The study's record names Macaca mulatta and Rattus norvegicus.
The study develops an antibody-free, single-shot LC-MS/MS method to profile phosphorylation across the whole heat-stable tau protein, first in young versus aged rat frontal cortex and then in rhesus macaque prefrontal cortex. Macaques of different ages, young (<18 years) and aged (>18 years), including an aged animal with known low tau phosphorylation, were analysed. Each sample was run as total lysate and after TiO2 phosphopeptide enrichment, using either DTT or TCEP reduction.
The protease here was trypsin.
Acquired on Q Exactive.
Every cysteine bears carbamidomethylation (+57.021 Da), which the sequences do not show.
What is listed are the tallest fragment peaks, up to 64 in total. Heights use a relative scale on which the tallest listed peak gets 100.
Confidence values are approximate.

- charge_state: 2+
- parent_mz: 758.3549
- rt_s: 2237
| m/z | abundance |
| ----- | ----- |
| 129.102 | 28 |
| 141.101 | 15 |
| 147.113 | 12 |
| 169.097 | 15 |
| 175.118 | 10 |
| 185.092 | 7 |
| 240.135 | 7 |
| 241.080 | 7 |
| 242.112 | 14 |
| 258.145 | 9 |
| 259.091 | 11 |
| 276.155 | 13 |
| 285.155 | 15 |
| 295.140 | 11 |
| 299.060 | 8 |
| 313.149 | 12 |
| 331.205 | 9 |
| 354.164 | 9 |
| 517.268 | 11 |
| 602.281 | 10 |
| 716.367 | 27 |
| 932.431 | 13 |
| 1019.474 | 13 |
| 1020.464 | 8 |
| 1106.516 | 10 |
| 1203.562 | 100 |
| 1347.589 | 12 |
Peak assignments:
* 175.12 = y1
* 331.21 = y3
* 517.27 = y5
* 716.37 = y8
* 932.43 = y10
* 1019.47 = y11
* 1106.52 = y12
* 1203.56 = y13
* 602.28 = y13^2+
* 1347.59 = y15
* 169.10 = b2
* 313.15 = b4
* 295.14 = b4-H2O
* 141.10 = a2
* 285.16 = a4
* 185.09 = internal SP
* 242.11 = internal PGS
Potential peptides:
1. APGSPSSSEGAAGEGVR: 0.99
PTMs: none | Chemical formula: C60H98N20O26 | Calculated mass: 1514.6961 Da | Error: -0.6 ppm | Cleavages seen: 9 of 16 | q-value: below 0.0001 | Neutral mass: 1514.695 Da